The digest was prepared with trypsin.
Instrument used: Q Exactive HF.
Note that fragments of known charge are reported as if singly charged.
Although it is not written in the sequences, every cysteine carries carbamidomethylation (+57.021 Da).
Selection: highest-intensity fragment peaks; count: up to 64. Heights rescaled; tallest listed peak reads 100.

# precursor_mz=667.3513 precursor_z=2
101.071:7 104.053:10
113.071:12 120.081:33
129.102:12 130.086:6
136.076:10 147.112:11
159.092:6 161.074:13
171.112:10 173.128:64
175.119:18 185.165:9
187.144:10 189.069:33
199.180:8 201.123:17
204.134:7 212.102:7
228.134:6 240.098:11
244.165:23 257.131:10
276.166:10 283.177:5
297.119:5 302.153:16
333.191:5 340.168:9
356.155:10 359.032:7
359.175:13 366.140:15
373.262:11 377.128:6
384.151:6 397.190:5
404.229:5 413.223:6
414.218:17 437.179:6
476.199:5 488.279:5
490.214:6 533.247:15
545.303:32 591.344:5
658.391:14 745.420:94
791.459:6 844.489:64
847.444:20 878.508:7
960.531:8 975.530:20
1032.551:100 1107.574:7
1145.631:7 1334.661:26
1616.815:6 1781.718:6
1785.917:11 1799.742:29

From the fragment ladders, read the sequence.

Taking the precursor at m/z 667.3513 with its charge of 2+, we get a neutral mass of 1332.688 Da.

For the y series, read from the C-terminus and start from water plus a proton (19.018):
y1 175.119: +156.101 = R
y ion 488.279: +313.160 = an unread stretch
y ion 545.303: +57.024 = G
y ion 658.391: +113.088 = L/I
y ion 745.420: +87.029 = S
y ion 844.489: +99.069 = V
y ion 975.530: +131.041 = M
y ion 1032.551: +57.021 = G
y ion 1145.631: +113.080 = L/I
From the final y ion to the full peptide (MH+): 188.06 = a gap (could be G + M, or S + T, in either order)

b ladder as read from the N-terminus, with a proton (1.007) as the base:
b2 189.069: +188.062 = a gap (could be G + M, or S + T, in either order)
b3 302.153: +113.084 = L/I
b4 359.175: +57.022 = G
b5 490.214: +131.039 = M

Result: [188.062 Da]LGMVSLG[313.160 Da]R, incomplete where a mass is shown. Read L as L or I.

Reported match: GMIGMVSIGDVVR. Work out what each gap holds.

GM accounts for the 188.062 gap (calc. 188.062).
DVV accounts for the 313.160 gap (calc. 313.164).
Peptide mass: 1332.689 Da (calculated).

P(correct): 0.99
Fragment annotation: 175.119 is y(1), 488.279 is y(4), 545.303 is y(5), 658.391 is y(6), 745.420 is y(7), 844.489 is y(8), 975.530 is y(9), 1032.551 is y(10), 1145.631 is y(11), 189.069 is b(2), 302.153 is b(3), 359.175 is b(4), 490.214 is b(5), 161.074 is a(2), 171.112 is IG internal, 173.128 is SI-CO internal, 201.123 is SI internal, 104.053 is immonium M